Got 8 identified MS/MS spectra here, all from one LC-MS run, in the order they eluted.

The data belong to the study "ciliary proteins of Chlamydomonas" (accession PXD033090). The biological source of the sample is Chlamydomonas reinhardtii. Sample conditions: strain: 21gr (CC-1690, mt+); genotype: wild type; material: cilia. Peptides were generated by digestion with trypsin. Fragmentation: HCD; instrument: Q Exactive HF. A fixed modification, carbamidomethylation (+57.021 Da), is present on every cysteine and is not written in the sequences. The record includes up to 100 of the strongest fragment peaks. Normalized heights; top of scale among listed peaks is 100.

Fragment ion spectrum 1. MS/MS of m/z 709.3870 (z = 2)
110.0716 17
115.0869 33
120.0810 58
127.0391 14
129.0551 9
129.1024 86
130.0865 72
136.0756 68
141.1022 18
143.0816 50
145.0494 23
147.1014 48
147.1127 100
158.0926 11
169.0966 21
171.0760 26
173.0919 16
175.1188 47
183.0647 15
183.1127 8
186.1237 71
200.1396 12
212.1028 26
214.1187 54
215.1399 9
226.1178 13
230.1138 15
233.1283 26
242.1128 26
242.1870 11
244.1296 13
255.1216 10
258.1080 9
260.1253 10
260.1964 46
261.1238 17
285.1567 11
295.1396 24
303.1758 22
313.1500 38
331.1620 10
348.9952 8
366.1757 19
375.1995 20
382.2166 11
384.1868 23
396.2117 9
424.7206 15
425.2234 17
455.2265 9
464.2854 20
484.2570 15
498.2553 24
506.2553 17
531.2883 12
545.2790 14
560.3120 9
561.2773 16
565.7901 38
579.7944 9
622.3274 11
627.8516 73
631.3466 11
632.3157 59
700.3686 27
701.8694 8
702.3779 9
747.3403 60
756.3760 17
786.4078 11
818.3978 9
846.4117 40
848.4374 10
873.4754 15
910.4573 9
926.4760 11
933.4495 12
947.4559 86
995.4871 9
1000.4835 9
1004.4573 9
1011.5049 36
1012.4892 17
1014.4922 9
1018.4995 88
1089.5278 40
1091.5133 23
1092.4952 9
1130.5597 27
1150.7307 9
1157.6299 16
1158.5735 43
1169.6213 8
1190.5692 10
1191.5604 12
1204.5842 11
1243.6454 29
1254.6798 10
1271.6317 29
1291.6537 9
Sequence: YPAGRPNPTGFLK
ID confidence: 0.99
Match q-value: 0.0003
Assigned peaks: 120.08 imm(F), 129.10 y1-H2O, 130.09 y1-NH3, 136.08 imm(Y), 147.11 y1, 226.12 int(PAG), 233.13 a2, 242.19 y2-H2O, 260.20 y2, 261.12 b2, 295.14 int(NPT-H2O), 313.15 int(NPT), 382.22 int(PAGR), 425.22 int(GRPN), 464.29 y4, 506.26 b10^2, 545.28 b5, 579.79 b11^2, 627.85 y12^2, 700.37 precursor-H2O^2, 756.38 b7, 873.48 y8, 1011.50 b10, 1157.63 y11, 1158.57 b11, 1254.68 y12, 1271.63 b12
Another precursor seems to contribute: AASTAATVDAWAER/2 at m/z 710.35, with 143.08 b2, 175.12 y1, 230.11 b3, 331.16 b4, 375.20 y3, 561.28 y4, 632.32 y5, 747.34 y6, 846.41 y7, 947.46 y8, 1018.50 y9, 1089.53 y10

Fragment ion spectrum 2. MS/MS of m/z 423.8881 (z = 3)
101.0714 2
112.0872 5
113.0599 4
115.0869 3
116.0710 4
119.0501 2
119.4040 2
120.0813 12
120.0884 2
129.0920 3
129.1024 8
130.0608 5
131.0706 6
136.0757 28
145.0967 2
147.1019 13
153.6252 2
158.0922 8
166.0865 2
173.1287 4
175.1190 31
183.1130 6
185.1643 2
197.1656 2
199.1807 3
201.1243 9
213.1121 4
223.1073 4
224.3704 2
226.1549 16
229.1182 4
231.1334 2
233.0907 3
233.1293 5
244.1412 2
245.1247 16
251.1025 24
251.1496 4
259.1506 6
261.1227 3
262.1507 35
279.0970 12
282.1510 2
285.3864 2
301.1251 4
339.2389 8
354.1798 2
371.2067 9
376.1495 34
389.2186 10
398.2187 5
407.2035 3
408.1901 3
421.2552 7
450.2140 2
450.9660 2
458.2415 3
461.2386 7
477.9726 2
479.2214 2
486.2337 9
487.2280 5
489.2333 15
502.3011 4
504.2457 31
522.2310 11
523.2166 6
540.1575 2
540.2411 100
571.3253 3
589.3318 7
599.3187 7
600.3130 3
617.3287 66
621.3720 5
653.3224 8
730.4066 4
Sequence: KPYDLLDYSR
ID confidence: 0.99
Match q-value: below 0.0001
Assigned peaks: 112.09 imm(R-NH3), 136.08 imm(Y), 158.09 y1-NH3, 175.12 y1, 201.12 int(DL-CO), 213.11 y3^2, 223.11 int(YS-CO), 226.15 b2, 229.12 int(DL), 233.09 int(YS-H2O), 233.13 int(PY-CO), 244.14 y2-H2O, 245.12 y2-NH3, 251.10 int(YS), 261.12 int(PY), 262.15 y2, 279.10 int(YD), 371.21 b3-H2O, 376.15 int(PYD), 389.22 b3, 407.20 y3-H2O, 408.19 y3-NH3, 486.23 b4-H2O, 489.23 int(PYDL), 504.25 b4, 522.23 y4-H2O, 523.22 y4-NH3, 540.24 y4, 589.33 a5, 599.32 b5-H2O, 617.33 b5, 653.32 y5, 730.41 b6

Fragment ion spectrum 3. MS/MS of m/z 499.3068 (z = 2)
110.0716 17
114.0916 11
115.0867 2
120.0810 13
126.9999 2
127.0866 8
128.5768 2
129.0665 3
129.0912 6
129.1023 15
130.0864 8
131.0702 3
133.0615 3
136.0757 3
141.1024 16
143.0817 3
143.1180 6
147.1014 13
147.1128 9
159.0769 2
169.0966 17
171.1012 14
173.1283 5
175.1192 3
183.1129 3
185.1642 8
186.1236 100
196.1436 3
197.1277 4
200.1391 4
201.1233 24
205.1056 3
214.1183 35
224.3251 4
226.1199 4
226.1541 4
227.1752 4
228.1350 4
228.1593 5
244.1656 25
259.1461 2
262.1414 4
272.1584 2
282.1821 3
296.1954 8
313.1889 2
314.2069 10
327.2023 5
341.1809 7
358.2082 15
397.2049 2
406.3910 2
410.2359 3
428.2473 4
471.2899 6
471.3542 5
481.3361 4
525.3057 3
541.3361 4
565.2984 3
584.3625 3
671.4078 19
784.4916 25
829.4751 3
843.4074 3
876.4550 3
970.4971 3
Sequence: NVISLLNPK
ID confidence: 0.99
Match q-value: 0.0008
Assigned peaks: 129.10 y1-H2O, 130.09 y1-NH3, 147.11 y1, 173.13 int(IS-CO), 183.11 int(IS-H2O), 186.12 a2, 200.14 int(LN-CO), 201.12 int(IS), 214.12 b2, 226.15 y2-H2O, 227.18 int(LL), 228.14 int(LN), 244.17 y2, 296.20 int(ISL-H2O), 314.21 int(ISL), 327.20 b3, 341.18 y3-NH3, 358.21 y3, 397.20 b4-NH3, 428.25 int(SLLN), 471.29 y4, 671.41 y6, 784.49 y7

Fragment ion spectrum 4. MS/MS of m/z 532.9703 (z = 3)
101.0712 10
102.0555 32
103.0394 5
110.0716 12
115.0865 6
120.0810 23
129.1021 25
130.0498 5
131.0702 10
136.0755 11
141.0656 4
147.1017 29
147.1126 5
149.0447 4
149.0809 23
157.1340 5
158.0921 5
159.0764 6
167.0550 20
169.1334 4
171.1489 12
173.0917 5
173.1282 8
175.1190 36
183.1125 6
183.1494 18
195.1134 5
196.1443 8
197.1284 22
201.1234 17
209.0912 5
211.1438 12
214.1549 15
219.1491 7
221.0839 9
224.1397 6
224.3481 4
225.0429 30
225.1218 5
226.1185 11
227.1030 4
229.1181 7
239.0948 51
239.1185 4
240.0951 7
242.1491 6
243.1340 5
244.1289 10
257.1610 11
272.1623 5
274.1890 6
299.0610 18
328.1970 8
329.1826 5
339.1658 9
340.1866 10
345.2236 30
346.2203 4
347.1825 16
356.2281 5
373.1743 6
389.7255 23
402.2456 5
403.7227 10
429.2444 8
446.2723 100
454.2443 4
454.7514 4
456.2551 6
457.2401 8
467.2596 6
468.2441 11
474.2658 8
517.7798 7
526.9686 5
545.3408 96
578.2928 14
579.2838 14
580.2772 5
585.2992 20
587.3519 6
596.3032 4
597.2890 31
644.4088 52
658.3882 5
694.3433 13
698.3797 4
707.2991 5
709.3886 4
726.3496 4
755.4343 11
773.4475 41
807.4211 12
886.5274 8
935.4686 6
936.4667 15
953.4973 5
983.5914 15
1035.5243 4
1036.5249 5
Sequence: QLDKEPLEVVTAVR
ID confidence: 0.99
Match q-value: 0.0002
Assigned peaks: 101.07 a1, 102.06 imm(E), 158.09 y1-NH3, 173.09 int(TA), 173.13 int(VT-CO), 175.12 y1, 183.11 int(VT-H2O), 183.15 int(PL-CO), 201.12 int(VT), 209.09 int(EP-H2O), 211.14 int(PL), 214.15 a2, 224.14 b2-H2O, 225.12 b2-NH3, 227.10 int(EP), 229.12 int(LD), 242.15 b2, 243.13 int(LE), 244.13 int(DK), 257.16 y2-NH3, 272.16 int(VTA), 274.19 y2, 328.20 y3-NH3, 329.18 a3, 339.17 b3-H2O, 340.19 int(EPL), 345.22 y3, 347.18 b6-H2O^2, 373.17 int(DKE), 403.72 b7-H2O^2, 429.24 y4-NH3, 446.27 y4, 467.26 b4-H2O, 468.24 b4-NH3, 517.78 b9-H2O^2, 526.97 precursor-H2O^3, 545.34 y5, 596.30 b5-H2O, 597.29 b5-NH3, 644.41 y6, 694.34 b6-NH3, 755.43 y7-H2O, 773.45 y7, 807.42 b7-NH3, 886.53 y8, 935.47 b8-H2O, 936.47 b8-NH3, 953.50 b8, 983.59 y9, 1035.52 b9-NH3, 1036.52 b9-NH3 isotope
Another precursor seems to contribute: NKLNDLEDALQQAK/3 at m/z 533.95, with 147.11 y1, 356.23 b3, 474.27 y4, 585.30 b5, 587.35 y5, 658.39 y6, 698.38 b6

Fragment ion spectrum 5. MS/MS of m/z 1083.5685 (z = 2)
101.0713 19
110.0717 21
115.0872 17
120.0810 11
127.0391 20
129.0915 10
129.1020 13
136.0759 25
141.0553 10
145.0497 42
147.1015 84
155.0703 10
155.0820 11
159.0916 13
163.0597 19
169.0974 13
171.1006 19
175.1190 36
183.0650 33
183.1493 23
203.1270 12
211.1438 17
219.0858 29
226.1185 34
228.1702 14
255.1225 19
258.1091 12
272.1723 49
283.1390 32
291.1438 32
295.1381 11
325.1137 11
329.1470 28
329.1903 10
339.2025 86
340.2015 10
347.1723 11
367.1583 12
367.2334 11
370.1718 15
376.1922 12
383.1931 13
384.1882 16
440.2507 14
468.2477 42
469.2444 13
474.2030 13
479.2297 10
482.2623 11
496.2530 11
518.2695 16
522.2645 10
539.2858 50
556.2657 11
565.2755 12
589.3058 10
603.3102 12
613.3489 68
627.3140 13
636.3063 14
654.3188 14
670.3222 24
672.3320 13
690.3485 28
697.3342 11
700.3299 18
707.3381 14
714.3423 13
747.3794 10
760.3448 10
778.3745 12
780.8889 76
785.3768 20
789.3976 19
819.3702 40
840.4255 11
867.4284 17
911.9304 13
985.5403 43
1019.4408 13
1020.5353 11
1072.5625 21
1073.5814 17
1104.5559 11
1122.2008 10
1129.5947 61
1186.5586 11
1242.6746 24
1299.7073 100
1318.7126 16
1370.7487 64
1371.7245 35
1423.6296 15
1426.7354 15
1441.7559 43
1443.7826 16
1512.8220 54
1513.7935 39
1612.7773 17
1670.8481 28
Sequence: GGVGPQSAAAAGLGSPVVTAAASGGR
ID confidence: 0.99
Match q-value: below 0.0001
Assigned peaks: 101.07 imm(Q), 175.12 y1, 283.14 int(GPQ), 370.17 int(GPQS), 376.19 y4, 384.19 int(PQSA), 479.23 b6-NH3, 496.25 b6, 518.27 y6, 565.28 b7-H2O, 589.31 y7, 636.31 b8-H2O, 654.32 b8, 672.33 y8-H2O, 690.35 y8, 707.34 b9-H2O, 778.37 b10-H2O, 867.43 b11, 985.54 y11, 1072.56 y12, 1129.59 y13, 1242.67 y14, 1299.71 y15, 1370.75 y16, 1441.76 y17, 1512.82 y18

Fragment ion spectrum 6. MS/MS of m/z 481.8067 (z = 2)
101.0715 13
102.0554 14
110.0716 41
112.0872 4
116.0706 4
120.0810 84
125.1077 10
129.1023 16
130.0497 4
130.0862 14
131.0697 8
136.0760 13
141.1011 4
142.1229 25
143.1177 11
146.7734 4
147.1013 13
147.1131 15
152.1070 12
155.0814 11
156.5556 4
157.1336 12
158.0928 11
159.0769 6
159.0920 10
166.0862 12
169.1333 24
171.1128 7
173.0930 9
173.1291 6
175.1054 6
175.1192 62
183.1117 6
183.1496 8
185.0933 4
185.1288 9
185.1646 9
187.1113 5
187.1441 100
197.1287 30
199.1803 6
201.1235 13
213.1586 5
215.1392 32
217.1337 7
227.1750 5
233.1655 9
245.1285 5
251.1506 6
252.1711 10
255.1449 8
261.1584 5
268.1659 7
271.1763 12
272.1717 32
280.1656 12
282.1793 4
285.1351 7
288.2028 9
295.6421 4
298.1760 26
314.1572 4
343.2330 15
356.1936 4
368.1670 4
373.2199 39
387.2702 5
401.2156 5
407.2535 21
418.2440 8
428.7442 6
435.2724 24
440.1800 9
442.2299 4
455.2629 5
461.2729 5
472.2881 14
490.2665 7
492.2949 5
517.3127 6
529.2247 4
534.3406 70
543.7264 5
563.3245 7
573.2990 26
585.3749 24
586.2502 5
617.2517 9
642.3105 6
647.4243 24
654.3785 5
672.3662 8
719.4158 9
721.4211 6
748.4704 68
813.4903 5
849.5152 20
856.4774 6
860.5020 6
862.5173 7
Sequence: LTTIVFIR
ID confidence: 0.99
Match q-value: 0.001
Assigned peaks: 112.09 imm(R-NH3), 120.08 imm(F), 158.09 y1-NH3, 175.12 y1, 185.16 int(IV-CO), 187.14 a2, 197.13 b2-H2O, 213.16 int(IV), 215.14 b2, 233.17 int(FI-CO), 261.16 int(FI), 271.18 y2-NH3, 288.20 y2, 298.18 b3-H2O, 418.24 y3-NH3, 435.27 y3, 461.27 int(TIVF), 517.31 y4-NH3, 534.34 y4, 647.42 y5, 748.47 y6, 849.52 y7

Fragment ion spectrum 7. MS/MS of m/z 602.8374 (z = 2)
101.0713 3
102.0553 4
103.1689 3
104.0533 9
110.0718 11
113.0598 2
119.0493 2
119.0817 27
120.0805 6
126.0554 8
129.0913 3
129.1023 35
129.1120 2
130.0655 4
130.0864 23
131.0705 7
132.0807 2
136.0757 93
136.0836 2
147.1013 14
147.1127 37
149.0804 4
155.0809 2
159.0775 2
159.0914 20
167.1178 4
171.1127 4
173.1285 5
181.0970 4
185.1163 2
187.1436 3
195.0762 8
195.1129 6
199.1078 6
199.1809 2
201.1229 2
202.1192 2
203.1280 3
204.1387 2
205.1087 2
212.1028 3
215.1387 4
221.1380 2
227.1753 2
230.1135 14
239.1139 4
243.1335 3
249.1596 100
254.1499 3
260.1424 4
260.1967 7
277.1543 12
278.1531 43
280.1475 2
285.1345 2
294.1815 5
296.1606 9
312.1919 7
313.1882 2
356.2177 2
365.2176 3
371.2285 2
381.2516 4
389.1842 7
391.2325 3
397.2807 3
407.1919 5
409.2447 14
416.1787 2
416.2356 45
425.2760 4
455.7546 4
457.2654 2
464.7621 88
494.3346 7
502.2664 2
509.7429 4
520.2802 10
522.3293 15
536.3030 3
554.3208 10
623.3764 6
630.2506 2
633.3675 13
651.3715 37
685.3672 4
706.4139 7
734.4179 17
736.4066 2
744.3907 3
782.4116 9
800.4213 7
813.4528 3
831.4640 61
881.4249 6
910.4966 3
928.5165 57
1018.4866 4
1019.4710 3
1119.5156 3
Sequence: YIPPTLLEMK
ID confidence: 0.99
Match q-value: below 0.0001
Assigned peaks: 102.06 imm(E), 104.05 imm(M), 129.10 y1-H2O, 130.09 y1-NH3, 136.08 imm(Y), 147.11 y1, 167.12 int(PP-CO), 171.11 int(PT-CO), 181.10 int(PT-H2O), 187.14 int(TL-CO), 195.11 int(PP), 199.11 int(PT), 199.18 int(LL-CO), 215.14 int(TL), 227.18 int(LL), 243.13 int(LE), 249.16 a2, 260.14 y2-H2O, 277.15 b2, 278.15 y2, 294.18 int(PTL-H2O), 296.16 int(PPT), 312.19 int(PTL), 356.22 int(LLE), 389.18 y3-H2O, 407.19 y3, 409.24 int(IPPT), 416.24 y7^2, 425.28 int(PTLL), 455.75 y8-H2O^2, 457.27 int(TLLE), 464.76 y8^2, 502.27 y4-H2O, 520.28 y4, 522.33 int(PPTLL), 554.32 int(PTLLE), 633.37 y5, 651.37 int(PPTLLE), 734.42 y6, 813.45 y7-H2O, 831.46 y7, 928.52 y8

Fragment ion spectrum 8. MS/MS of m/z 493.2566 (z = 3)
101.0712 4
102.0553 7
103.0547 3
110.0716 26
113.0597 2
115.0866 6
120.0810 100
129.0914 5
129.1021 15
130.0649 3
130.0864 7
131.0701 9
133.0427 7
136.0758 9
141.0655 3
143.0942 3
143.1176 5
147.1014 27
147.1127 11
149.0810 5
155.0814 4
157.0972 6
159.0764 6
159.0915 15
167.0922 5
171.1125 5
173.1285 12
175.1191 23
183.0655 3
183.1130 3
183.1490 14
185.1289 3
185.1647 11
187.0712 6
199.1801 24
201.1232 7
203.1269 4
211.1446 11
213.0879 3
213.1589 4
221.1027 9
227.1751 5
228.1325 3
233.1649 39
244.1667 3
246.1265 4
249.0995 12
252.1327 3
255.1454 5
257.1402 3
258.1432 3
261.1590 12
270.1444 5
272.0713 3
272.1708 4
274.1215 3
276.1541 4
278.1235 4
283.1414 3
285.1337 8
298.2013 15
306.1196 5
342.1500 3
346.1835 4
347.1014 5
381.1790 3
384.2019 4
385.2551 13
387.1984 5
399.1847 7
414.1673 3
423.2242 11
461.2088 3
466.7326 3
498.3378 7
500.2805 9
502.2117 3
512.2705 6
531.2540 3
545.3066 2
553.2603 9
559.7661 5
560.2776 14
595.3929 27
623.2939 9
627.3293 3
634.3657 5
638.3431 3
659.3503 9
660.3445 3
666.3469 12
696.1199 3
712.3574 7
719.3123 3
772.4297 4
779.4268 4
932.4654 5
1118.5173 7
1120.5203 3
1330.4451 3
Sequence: FLVGECLVHFEK
ID confidence: 0.99
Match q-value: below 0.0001
Assigned peaks: 102.06 imm(E), 110.07 imm(H), 120.08 imm(F), 129.10 y1-H2O, 130.09 y1-NH3, 133.04 imm(C(cam)), 147.11 y1, 233.16 a2, 258.14 y2-H2O, 261.16 b2, 276.15 y2, 347.10 int(GEC), 384.20 int(VHF), 423.22 y3, 466.73 y7^2, 531.25 y8^2, 559.77 y9^2, 560.28 y4, 659.35 y5, 772.43 y6, 932.47 y7, 1118.52 y9